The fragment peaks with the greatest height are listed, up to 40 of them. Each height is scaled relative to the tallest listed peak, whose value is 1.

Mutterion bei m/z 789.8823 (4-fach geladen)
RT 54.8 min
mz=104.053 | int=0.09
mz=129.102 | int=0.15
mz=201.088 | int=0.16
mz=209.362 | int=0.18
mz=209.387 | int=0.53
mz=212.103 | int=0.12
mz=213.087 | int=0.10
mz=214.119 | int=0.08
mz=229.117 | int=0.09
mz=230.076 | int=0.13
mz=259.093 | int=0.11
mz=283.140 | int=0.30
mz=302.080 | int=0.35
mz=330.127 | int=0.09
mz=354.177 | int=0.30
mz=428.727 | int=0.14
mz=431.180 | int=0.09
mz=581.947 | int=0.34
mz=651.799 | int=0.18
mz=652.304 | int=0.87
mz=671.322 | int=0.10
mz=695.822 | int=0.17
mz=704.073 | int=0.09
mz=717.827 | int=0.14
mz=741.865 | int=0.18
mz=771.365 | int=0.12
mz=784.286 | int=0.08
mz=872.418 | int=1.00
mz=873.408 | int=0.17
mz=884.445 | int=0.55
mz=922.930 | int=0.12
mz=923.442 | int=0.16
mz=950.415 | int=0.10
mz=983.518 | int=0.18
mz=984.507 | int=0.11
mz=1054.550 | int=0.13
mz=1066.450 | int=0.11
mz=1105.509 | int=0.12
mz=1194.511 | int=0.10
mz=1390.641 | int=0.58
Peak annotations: y16 2+ (872.42), y12 (1390.64), b8 (884.45), y16 3+ (581.95), PNA internal (283.14), PNAA internal (354.18), b9 (983.52), y12 2+ (695.82), b18-H2O 2+ (923.44), AE internal (201.09), y1-H2O (129.10), b10 (1054.55), ND internal (230.08), PN internal (212.10), b7 (771.37), y17 2+ (922.93), EE internal (259.09), y10 (1194.51), Imm-M (104.05), AEE internal (330.13), b2 (214.12)
Candidate: VNDAKENIVAEETPNAAPVQEEGESMKEK
Confidence in the match: 0.90
Close rivals: none in contention
Modifications: none; Formula: C131H214N36O52S; Precursor error: +2.3 ppm; Intensity explained: 57%; From protein: Methyl-CpG-binding domain-containing protein 11 (MBD11, Q9LW00); Species: Arabidopsis thaliana; Neutral mass: 3155.500 Da; Order not shown by the fragments: V1-N2, D3-N7, P14-A17, P18-V19, Q20-K29

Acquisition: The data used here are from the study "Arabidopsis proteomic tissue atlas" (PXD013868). The sample under study is from Arabidopsis thaliana. Sample conditions: strain: Columbia-0; genotype: wild type. Proteolytic enzyme: trypsin. Acquisition: HCD on Q Exactive HF.